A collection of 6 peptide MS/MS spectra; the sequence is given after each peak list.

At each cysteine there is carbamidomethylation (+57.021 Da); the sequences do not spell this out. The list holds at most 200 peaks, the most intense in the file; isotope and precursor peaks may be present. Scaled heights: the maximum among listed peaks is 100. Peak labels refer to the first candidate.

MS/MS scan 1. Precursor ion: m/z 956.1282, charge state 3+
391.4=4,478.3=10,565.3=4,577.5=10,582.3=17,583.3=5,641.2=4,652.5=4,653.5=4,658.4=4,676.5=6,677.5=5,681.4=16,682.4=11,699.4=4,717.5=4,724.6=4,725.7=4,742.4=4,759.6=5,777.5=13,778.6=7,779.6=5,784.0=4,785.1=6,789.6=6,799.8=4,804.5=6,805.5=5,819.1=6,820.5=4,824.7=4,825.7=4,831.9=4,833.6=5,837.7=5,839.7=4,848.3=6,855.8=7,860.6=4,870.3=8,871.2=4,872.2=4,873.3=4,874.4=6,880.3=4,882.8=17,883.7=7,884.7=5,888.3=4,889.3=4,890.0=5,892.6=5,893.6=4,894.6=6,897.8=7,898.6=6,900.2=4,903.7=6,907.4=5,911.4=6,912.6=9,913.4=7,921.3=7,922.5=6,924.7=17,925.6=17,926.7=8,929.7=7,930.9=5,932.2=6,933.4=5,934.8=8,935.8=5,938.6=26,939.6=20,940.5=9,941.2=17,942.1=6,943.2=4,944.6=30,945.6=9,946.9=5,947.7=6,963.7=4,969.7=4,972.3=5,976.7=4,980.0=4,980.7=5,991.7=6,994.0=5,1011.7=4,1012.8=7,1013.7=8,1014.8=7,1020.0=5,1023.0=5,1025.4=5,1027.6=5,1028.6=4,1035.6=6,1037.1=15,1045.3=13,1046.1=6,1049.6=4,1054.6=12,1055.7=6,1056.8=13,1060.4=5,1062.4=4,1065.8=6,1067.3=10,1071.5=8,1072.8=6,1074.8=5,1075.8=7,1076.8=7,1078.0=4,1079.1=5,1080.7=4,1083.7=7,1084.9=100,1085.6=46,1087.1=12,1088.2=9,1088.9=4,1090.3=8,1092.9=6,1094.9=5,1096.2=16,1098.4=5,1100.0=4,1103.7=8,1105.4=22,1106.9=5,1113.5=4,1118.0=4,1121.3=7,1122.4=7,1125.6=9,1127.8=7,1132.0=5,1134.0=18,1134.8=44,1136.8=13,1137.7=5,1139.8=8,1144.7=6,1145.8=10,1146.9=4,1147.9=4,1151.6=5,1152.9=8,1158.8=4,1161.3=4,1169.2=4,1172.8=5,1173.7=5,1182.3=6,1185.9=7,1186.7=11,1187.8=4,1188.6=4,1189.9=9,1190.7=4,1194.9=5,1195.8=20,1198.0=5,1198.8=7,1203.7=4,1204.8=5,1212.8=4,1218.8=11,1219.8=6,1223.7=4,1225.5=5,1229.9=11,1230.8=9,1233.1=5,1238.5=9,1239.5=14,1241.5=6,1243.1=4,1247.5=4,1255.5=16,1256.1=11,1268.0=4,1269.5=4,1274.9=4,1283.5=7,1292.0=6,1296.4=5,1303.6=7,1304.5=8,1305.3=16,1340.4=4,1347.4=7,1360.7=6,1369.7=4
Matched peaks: 478.3 y4, 565.3 y5, 582.3 b5-H2O, 681.4 b6-H2O, 699.4 b6, 870.3 y23 3+, 882.8 y15 2+, 912.6 y8 or b16-H2O 2+, 1084.9 y19 2+, 1085.6 b10-H2O, 1134.0 y20 2+, 1139.8 y10, 1238.5 b22 2+, 1255.5 y22 2+, 1304.5 y23 2+
Likeliest peptide: EEVNQVGSFIWSHLTNLMESSSPFK
Estimated confidence: confident
Not ruled out: nothing close
Formula: C128H192N32O41S | Cleavages seen: 9 of 24 | Order not shown by the fragments: N4-Q5, G7-I10, W11-T15, N16-S20, P23-K25

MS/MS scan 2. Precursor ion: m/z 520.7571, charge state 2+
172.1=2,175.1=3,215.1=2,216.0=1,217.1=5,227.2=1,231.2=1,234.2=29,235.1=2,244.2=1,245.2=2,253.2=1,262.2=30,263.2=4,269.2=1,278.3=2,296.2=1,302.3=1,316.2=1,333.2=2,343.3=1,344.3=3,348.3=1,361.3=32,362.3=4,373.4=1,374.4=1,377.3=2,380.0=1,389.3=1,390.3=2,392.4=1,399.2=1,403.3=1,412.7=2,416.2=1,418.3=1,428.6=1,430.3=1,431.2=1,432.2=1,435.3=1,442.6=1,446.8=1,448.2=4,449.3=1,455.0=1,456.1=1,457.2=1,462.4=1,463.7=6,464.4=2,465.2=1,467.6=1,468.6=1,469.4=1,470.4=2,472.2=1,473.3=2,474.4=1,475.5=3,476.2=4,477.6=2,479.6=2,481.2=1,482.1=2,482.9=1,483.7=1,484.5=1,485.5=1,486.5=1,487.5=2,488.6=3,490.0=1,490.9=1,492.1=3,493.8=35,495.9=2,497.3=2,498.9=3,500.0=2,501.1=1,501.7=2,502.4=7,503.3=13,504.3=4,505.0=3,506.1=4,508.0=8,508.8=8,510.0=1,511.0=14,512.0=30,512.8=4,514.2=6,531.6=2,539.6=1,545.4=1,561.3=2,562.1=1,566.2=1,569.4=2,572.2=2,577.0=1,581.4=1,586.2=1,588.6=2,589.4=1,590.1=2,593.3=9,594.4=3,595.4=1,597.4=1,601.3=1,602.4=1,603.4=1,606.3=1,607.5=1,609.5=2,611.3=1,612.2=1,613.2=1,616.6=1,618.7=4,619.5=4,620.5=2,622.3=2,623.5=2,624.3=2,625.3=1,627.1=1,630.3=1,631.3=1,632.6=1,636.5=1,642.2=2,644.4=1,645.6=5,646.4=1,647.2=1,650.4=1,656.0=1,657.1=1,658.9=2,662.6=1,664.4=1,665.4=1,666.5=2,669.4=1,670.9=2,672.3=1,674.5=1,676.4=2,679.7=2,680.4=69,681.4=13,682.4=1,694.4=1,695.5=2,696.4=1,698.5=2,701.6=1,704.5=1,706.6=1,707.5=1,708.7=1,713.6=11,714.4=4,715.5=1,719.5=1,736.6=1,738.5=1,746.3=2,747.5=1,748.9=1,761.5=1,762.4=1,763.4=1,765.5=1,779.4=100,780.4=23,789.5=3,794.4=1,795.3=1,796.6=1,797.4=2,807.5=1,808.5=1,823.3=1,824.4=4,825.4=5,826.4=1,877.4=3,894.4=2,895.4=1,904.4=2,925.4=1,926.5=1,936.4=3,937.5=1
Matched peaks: 234.2 a2, 262.2 b2, 344.3 b3-NH3, 361.3 b3, 362.3 b3 iso1, 448.2 b4, 449.3 b4 iso1, 512.0 precursor-H2O 2+, 593.3 y5, 594.4 y5 iso1, 680.4 y6, 681.4 y6 iso1, 746.3 b7-NH3, 779.4 y7, 780.4 y7 iso1, 877.4 b8-NH3
Likeliest peptide: NFVSSEVMK
Estimated confidence: confident
Not ruled out: nothing close
Formula: C45H73N11O15S | Cleavages seen: 3 of 8 | Order not shown by the fragments: N1-F2, S5-K9

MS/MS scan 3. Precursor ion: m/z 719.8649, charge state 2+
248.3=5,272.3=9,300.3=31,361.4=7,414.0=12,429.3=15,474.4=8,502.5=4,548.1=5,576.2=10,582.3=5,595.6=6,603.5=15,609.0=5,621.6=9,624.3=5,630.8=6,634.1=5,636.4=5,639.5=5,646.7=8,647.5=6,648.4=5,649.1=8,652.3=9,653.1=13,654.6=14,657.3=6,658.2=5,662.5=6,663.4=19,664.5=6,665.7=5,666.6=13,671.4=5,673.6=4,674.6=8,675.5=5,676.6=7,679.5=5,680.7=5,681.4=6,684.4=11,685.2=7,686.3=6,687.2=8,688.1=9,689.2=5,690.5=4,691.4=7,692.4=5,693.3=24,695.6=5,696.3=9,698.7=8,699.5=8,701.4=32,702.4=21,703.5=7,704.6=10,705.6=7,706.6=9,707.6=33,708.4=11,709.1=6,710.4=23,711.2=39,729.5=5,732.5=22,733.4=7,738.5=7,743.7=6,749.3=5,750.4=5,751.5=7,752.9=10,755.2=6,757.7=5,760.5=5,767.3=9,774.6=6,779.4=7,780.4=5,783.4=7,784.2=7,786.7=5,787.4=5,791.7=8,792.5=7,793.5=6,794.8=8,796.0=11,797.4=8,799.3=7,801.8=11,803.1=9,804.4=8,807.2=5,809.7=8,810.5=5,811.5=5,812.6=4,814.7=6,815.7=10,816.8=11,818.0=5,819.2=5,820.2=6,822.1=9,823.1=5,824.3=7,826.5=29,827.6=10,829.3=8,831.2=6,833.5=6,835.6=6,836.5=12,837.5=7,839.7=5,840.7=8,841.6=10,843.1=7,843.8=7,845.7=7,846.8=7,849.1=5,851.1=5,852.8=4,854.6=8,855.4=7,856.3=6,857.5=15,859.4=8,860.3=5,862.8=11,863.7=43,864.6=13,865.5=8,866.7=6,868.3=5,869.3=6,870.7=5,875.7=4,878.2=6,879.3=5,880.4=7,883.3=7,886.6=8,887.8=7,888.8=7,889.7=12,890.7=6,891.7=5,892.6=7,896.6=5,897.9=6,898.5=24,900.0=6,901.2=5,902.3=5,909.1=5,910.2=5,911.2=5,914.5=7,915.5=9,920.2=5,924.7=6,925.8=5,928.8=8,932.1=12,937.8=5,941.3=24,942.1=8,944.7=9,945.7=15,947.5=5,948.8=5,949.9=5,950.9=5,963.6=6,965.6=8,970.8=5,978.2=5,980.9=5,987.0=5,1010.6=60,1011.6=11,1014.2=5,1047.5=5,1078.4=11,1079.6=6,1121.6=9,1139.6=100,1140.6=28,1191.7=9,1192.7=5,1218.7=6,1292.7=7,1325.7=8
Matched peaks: 248.3 y2, 272.3 a2, 300.3 b2, 361.4 y3, 429.3 b3, 474.4 y4, 576.2 b4, 603.5 y5, 663.4 y10 2+, 711.2 precursor-H2O 2+, 732.5 y6, 733.4 y6 iso1, 836.5 b6, 837.5 b6 iso1, 863.7 y7, 864.6 y7 iso1, 965.6 b7, 1010.6 y8, 1011.6 y8 iso1, 1078.4 b8, 1079.6 b8 iso1, 1121.6 y9-H2O, 1139.6 y9, 1140.6 y9 iso1, 1191.7 b9, 1192.7 b9 iso1, 1292.7 b10, 1325.7 y10
Likeliest peptide: IWEFMEELLTK
Estimated confidence: confident
Not ruled out: nothing close
Formula: C68H103N13O19S | Cleavages seen: 10 of 10 | Order not shown by the fragments: none

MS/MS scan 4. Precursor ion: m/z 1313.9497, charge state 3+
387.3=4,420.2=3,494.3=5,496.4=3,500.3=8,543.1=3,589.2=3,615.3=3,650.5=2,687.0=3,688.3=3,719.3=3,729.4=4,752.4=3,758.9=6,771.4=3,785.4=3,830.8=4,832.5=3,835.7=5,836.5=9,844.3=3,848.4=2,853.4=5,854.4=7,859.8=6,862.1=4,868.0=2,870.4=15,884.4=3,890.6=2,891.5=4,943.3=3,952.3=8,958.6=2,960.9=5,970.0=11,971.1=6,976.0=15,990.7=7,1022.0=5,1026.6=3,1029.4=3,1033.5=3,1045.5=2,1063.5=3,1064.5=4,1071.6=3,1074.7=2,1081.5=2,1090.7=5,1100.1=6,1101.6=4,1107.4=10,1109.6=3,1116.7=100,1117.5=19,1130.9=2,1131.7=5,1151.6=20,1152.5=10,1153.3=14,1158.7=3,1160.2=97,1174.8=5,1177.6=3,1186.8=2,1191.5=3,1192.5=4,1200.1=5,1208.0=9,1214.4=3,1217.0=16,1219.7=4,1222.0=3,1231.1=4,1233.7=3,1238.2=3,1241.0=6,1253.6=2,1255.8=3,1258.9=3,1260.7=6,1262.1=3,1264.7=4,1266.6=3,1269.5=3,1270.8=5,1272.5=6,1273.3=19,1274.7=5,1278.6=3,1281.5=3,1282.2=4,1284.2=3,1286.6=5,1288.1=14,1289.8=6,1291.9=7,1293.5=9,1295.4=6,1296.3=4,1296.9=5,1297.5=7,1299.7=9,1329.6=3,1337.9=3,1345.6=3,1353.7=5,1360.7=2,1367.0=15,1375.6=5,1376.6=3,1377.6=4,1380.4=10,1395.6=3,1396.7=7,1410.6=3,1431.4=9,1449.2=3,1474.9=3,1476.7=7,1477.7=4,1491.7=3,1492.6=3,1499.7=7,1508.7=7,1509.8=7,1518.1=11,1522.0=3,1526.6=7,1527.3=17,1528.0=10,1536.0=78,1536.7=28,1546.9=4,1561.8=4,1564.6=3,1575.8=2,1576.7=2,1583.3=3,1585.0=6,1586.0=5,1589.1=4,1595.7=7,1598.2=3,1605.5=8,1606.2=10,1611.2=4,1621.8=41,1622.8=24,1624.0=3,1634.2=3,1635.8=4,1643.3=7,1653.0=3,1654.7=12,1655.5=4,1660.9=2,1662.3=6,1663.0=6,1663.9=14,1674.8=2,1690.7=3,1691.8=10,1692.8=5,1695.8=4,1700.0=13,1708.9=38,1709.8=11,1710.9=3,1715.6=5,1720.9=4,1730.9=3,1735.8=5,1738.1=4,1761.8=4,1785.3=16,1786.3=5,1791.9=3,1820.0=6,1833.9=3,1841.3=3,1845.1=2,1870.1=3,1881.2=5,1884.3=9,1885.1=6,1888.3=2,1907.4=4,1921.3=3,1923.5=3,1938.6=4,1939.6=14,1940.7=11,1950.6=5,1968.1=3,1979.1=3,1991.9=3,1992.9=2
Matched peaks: 500.3 y4, 615.3 y5, 771.4 b7, 870.4 b8, 1090.7 y9, 1116.7 y20 2+, 1160.2 y21 2+, 1217.0 y22 2+, 1219.7 y10, 1266.6 b12, 1273.3 y23 2+, 1288.1 b25-H2O 2+, 1395.6 b13, 1476.7 y12, 1477.7 y12 iso1, 1508.7 b14, 1509.8 b14 iso1, 1536.0 y28 2+, 1605.5 y13, 1621.8 b15, 1622.8 b15 iso1, 1691.8 b16-NH3, 1692.8 b16-NH3 iso1, 1700.0 y31 2+, 1708.9 b16, 1709.8 b16 iso1, 1785.3 b33 2+ or y33 2+, 1791.9 y15
Likeliest peptide: NQEGLNDVPLEGEILSPNAGTEGEEQEFNTLDEPVR
Estimated confidence: probable
Not ruled out: nothing close
Formula: C166H259N45O66 | Cleavages seen: 15 of 35 | Organism: Magallana gigas | Order not shown by the fragments: N1-L5, N6-D7, P9-G12, P17-T21, E22-G23, E25-Q26, F28-L31, E33-R36

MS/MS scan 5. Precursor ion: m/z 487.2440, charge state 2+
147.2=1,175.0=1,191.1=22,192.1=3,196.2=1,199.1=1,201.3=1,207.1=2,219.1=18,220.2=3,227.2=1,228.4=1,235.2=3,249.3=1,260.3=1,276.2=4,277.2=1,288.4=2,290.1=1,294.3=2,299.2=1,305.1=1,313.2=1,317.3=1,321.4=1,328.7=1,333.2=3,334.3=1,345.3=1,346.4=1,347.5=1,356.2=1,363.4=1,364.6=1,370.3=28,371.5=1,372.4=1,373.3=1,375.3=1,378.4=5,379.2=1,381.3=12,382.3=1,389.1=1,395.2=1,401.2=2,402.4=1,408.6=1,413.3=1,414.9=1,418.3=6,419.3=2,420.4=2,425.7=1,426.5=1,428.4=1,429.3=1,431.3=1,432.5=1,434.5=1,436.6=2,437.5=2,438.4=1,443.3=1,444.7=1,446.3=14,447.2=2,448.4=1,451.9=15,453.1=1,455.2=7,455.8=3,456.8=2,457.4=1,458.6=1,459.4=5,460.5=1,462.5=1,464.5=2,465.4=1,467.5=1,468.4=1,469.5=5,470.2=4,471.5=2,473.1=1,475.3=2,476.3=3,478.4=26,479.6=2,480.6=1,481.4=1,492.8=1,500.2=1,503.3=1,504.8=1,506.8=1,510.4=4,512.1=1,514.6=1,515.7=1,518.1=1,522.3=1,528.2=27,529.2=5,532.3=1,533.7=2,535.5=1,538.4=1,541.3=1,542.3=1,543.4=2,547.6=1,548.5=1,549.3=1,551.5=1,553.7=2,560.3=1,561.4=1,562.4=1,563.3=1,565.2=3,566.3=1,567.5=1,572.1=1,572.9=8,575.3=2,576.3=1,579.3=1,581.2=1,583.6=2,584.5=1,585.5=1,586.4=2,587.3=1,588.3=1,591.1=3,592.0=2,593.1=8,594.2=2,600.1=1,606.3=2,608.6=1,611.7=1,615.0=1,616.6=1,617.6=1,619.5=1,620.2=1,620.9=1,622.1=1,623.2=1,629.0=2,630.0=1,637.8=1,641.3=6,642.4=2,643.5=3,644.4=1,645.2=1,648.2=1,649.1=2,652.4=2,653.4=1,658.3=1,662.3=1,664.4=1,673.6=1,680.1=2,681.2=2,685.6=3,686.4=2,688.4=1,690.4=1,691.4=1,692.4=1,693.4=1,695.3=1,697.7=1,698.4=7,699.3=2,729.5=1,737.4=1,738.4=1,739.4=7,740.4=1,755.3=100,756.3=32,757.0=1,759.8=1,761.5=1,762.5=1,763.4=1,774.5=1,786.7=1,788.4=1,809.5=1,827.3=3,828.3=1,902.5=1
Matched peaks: 191.1 a2, 219.1 b2, 333.2 b4, 381.3 y3, 382.3 y3 iso1, 418.3 a5, 446.3 b5, 447.2 b5 iso1, 451.9 y8 2+, 478.4 precursor-H2O 2+, 528.2 y4, 529.2 y4 iso1, 575.3 b6-H2O, 576.3 b6-H2O iso1, 593.1 b6, 594.2 b6 iso1, 641.3 y5, 642.4 y5 iso1, 698.4 y6, 699.3 y6 iso1, 755.3 y7, 756.3 y7 iso1, 827.3 b8, 828.3 b8 iso1
Likeliest peptide: AFGGLFSM(+15.99)K
Estimated confidence: confident
Not ruled out: nothing close
Formula: C45H68N10O12S | Cleavages seen: 7 of 8 | Order not shown by the fragments: S7-M8

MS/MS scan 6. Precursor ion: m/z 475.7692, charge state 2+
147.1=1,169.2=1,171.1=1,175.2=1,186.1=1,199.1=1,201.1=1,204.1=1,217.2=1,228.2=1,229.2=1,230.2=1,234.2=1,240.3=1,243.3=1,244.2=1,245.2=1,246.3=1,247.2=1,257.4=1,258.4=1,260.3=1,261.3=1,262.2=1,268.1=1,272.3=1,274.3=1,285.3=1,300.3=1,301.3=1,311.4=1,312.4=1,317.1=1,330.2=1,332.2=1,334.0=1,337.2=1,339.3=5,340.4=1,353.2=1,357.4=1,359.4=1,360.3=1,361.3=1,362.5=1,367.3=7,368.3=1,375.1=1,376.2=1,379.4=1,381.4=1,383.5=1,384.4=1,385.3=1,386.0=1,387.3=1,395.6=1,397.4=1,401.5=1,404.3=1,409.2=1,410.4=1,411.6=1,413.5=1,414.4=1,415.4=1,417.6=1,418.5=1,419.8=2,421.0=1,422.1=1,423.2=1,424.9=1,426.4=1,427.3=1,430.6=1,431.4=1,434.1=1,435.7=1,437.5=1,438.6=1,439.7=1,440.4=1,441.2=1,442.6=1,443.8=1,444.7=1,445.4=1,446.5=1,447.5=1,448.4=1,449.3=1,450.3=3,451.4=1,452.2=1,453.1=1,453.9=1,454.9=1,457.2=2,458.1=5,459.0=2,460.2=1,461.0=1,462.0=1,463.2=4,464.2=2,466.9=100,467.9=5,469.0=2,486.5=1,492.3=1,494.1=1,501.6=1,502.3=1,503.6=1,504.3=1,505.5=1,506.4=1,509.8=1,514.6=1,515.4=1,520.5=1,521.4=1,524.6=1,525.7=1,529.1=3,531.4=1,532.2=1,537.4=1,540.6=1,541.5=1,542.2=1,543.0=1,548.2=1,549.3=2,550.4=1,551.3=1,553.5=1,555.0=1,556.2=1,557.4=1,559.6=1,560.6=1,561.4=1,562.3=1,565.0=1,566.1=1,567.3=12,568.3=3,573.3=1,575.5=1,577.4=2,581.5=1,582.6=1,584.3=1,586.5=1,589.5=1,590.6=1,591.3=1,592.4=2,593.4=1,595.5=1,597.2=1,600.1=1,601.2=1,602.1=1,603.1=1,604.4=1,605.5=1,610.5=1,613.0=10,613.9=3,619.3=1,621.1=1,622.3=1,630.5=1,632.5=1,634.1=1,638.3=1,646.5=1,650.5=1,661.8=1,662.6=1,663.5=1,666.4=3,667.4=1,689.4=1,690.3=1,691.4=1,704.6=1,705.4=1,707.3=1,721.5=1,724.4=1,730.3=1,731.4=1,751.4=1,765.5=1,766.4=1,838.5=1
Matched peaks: 466.9 precursor-H2O 2+, 549.3 y5-H2O, 550.4 y5-H2O iso1, 567.3 y5, 568.3 y5 iso1, 666.4 y6, 667.4 y6 iso1
Likeliest peptide: QGVVTVYGK
Estimated confidence: probable
Not ruled out: nothing close
Formula: C43H71N11O13 | Cleavages seen: 2 of 8 | Order not shown by the fragments: Q1-V3, T5-K9

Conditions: The sample derives from Magallana gigas. Enzyme used for proteolysis: trypsin. Fragment tolerance: 0.5 m/z.